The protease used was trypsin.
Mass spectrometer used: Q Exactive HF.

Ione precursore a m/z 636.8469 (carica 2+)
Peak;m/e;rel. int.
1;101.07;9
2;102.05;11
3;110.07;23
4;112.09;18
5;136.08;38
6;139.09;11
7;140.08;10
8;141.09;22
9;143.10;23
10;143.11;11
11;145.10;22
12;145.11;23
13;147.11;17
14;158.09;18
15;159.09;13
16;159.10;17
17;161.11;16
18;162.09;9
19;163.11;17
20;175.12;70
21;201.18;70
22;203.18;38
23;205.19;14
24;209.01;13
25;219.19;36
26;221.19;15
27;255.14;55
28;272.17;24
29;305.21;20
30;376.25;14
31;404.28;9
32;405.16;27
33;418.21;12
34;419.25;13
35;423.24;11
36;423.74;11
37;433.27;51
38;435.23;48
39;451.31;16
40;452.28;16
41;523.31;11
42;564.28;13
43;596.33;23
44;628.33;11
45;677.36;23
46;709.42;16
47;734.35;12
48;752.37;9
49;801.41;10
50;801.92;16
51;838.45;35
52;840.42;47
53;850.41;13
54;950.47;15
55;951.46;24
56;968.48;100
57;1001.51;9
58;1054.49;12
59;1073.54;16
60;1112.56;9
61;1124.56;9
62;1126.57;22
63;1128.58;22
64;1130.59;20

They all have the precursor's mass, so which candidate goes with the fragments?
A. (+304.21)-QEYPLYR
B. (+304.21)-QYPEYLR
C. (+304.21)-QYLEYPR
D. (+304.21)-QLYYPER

C ((+304.21)-QYLEYPR).

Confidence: 99%
Fragment annotation:
y1: 175.12
y2: 272.17
y3: 435.23
y4: 564.28
y5: 677.36
y6: 840.42
b1: 433.27
b2: 596.33
b3: 709.42
b4: 838.45
y1-17: 158.09
y2-17: 255.14
y3-17: 418.21
p-17^2: 628.33
imm(Q): 101.07
imm(E): 102.05
imm(R-17): 112.09
imm(Y): 136.08
intact tag: 305.21